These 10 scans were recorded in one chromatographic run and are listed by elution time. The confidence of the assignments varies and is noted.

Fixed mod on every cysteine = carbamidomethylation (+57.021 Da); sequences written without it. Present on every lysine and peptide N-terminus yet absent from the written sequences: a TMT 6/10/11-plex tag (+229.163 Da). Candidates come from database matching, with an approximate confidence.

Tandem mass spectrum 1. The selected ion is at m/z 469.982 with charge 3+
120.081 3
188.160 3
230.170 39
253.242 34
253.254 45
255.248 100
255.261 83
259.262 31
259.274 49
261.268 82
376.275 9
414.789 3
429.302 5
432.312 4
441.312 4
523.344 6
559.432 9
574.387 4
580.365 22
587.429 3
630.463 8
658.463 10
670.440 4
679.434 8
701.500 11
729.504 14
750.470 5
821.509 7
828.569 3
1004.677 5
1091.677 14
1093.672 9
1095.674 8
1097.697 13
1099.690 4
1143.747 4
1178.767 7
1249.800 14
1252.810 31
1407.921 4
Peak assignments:
376.275  y1 +K
523.344  y2 +F
580.365  y3 +G
679.434  y4 +V
750.470  y5 +A
821.509  y6 +A
587.429  b1 +K
658.463  b2 +A
729.504  b3 +A
828.569  b4 +V
414.789  b4^2+
559.432  a1
701.500  a3
1407.921  precursor
120.081  imm(F)
230.170  intact tag
Suggested sequence: KAAVGFK
Estimated probability: 0.90

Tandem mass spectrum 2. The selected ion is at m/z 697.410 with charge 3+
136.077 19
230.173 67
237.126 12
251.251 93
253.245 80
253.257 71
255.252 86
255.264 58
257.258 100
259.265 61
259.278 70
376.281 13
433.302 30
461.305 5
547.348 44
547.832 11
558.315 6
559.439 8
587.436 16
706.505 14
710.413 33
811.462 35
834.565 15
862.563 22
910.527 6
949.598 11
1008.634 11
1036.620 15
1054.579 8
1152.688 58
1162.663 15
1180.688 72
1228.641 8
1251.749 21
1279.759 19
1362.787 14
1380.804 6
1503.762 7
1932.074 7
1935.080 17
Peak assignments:
376.281  y1 +K
433.302  y2 +G
547.348  y3 +N
710.413  y4 +Y
811.462  y5 +T
910.527  y6 +V
1054.579  y8 +GS
1228.641  y10 +SS
1503.762  y12 +FQ
587.436  b1 +K
862.563  b3 +FQ
949.598  b4 +S
1036.620  b5 +S
1180.688  b7 +GS
1279.759  b8 +V
1380.804  b9 +T
1162.663  b7-H2O
1362.787  b9-H2O
559.439  a1
706.505  a2
834.565  a3
1008.634  a5
1152.688  a7
136.077  imm(Y)
230.173  intact tag
Suggested sequence: KFQSSGSVTYNGK
Estimated probability: 0.90

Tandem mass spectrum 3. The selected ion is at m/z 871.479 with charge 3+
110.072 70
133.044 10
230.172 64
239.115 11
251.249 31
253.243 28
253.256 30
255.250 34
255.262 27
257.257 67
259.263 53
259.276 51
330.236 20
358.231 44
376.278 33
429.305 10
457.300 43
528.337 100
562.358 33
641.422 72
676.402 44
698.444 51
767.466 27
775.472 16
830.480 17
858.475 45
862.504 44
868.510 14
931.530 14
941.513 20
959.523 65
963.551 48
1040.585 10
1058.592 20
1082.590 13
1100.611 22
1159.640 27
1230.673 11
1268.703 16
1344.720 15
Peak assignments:
376.278  y1 +K
562.358  y2 +W
676.402  y3 +N
775.472  y4 +V
862.504  y5 +S
963.551  y6 +T
1100.611  y7 +H
1268.703  y9 +PA
358.231  b1 +Q
457.300  b2 +V
528.337  b3 +A
641.422  b4 +L
698.444  b5 +G
858.475  b6 +C
959.523  b7 +T
1058.592  b8 +V
1159.640  b9 +T
1230.673  b10 +A
1344.720  b11 +N
941.513  b7-H2O
1040.585  b8-H2O
330.236  a1
429.305  a2
830.480  a6
931.530  a7
239.115  HT internal
110.072  imm(H)
133.044  imm(C(cam))
230.172  intact tag
Suggested sequence: QVALGCTVTANPAHTSVNWK
Estimated probability: 0.99

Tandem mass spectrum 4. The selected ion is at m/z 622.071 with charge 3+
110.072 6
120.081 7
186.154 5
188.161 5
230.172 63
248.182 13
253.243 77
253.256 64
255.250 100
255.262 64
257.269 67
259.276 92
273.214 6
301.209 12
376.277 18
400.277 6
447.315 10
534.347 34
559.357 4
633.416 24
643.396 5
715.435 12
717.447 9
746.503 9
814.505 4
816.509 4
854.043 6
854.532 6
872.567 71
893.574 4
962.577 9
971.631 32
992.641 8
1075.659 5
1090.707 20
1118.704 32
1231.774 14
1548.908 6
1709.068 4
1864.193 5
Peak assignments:
376.277  y1 +K
447.315  y2 +A
534.347  y3 +S
633.416  y4 +V
746.503  y5 +I
893.574  y6 +F
992.641  y7 +V
301.209  b1 +A
400.277  b2 +V
872.567  b4 +KD
971.631  b5 +V
1118.704  b6 +F
273.214  a1
1090.707  a6
1864.193  precursor
120.081  imm(F)
230.172  intact tag
Suggested sequence: AVKDVFIVSAK
Estimated probability: 0.99

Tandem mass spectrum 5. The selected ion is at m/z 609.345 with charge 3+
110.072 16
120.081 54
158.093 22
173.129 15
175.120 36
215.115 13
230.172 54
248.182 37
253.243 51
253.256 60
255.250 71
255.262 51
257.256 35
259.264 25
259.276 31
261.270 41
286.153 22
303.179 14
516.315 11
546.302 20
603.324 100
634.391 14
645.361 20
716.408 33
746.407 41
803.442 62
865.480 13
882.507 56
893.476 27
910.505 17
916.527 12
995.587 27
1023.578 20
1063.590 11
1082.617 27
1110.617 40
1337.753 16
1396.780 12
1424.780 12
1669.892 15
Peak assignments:
175.120  y1 +R
303.179  y3 +AG
546.302  y6 +GSV
603.324  y7 +G
716.408  y8 +L
803.442  y9 +S
916.527  y10 +L
1063.590  y11 +F
910.505  b5
1110.617  b7 +LS
1337.753  b10 +LGG
1424.780  b11 +S
158.093  y1-NH3
215.115  y2-NH3
286.153  y3-NH3
516.315  b2-NH3
645.361  b3-NH3
746.407  b4-NH3
893.476  b5-NH3
634.391  a3
882.507  a5
1396.780  a11
120.081  imm(F)
230.172  intact tag
Suggested sequence: FRETFLSLGGSVAGR
Estimated probability: 0.99

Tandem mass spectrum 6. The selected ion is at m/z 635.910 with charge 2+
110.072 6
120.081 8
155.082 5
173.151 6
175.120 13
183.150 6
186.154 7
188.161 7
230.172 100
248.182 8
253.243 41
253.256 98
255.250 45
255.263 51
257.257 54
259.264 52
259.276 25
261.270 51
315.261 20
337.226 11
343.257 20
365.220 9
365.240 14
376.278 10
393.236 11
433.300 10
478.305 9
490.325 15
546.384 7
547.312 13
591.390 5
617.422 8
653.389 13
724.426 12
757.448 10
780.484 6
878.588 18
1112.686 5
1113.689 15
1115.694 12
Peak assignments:
376.278  y1 +K
433.300  y2 +G
546.384  y3 +L
617.422  y4 +A
780.484  y5 +Y
343.257  b1 +L
490.325  b2 +F
653.389  b3 +Y
724.426  b4 +A
315.261  a1
120.081  imm(F)
230.172  intact tag
Suggested sequence: LFYALGK selected as M+1
Estimated probability: 0.90

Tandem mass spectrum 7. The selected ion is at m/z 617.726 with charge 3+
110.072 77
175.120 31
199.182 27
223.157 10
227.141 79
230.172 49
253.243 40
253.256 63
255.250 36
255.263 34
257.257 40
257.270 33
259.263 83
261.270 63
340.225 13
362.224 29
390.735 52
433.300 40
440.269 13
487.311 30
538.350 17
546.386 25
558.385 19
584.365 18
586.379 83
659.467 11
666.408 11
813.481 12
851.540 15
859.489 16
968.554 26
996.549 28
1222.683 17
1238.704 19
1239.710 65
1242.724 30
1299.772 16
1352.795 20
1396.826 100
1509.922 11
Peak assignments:
433.300  y2 +GK
546.386  y3 +I
659.467  y4 +L
487.311  b3 +GIS
586.379  b4 +V
362.224  b5^2+ +H
390.735  b6^2+ +G
440.269  b7^2+ +V
558.385  a4
110.072  imm(H)
230.172  intact tag
Suggested sequence: GISVHGVLAELIGK
Estimated probability: 0.99

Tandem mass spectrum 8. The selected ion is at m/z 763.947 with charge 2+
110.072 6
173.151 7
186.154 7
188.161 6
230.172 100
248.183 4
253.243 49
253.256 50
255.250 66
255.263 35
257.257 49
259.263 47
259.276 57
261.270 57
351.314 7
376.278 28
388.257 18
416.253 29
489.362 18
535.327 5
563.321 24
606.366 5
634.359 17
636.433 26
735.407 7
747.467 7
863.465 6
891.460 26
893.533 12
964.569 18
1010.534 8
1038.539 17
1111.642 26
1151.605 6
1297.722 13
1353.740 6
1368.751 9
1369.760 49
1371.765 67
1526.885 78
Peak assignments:
376.278  y1 +K
489.362  y2 +L
636.433  y3 +F
893.533  y5 +EQ
964.569  y6 +A
1111.642  y7 +F
416.253  b1 +W
563.321  b2 +F
634.359  b3 +A
891.460  b5 +EQ
1038.539  b6 +F
1151.605  b7 +L
747.467  y4-NH3
388.257  a1
535.327  a2
606.366  a3
863.465  a5
1010.534  a6
1526.885  precursor
230.172  intact tag
Suggested sequence: WFAEQFLK
Estimated probability: 0.99

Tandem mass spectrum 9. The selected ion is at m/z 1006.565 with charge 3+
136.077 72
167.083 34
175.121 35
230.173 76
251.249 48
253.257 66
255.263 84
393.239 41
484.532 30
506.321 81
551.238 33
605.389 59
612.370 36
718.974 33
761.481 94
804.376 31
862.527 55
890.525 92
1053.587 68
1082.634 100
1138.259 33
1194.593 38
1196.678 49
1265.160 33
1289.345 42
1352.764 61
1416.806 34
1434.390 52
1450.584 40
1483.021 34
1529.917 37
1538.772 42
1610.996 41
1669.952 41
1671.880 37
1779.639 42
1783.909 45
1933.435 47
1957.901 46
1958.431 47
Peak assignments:
175.121  y1 +R
1082.634  y10
1196.678  y11 +N
1352.764  y13 +GV
393.239  b1 +Y
506.321  b2 +I
605.389  b3 +V
761.481  b5 +VG
890.525  b6 +E
1053.587  b7 +Y
862.527  a6
136.077  imm(Y)
230.173  intact tag
Suggested sequence: YIVVGEYPAPSLFGVNPVNGQVSIIR
Estimated probability: 0.90

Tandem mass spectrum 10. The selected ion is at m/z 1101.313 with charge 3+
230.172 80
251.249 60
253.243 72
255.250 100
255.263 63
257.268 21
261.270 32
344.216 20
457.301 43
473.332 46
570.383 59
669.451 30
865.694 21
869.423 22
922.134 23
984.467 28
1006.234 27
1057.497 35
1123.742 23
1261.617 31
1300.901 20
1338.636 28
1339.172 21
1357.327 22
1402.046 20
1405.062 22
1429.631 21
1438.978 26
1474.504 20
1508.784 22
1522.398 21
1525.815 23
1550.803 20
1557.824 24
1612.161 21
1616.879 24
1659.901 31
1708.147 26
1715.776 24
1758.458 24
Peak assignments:
473.332  y2 +PK
344.216  b1 +N
457.301  b2 +L
570.383  b3 +L
669.451  b4 +V
230.172  intact tag
Suggested sequence: NLLVEPDLIVDKFYNLVNSPSPK
Estimated probability: 0.60

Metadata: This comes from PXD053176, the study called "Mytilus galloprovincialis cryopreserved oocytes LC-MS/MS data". Species sampled: Mytilus galloprovincialis. Sample conditions: material: oocytes; multiplexed conditions: seawater control, DMSO 1.5 M, ethylene glycol 1.5 M, each cryoprotectant with flash freezing or monitored slow freezing; fraction: 8. Cleaved with trypsin. What were the spectra measured on? LTQ Orbitrap Elite.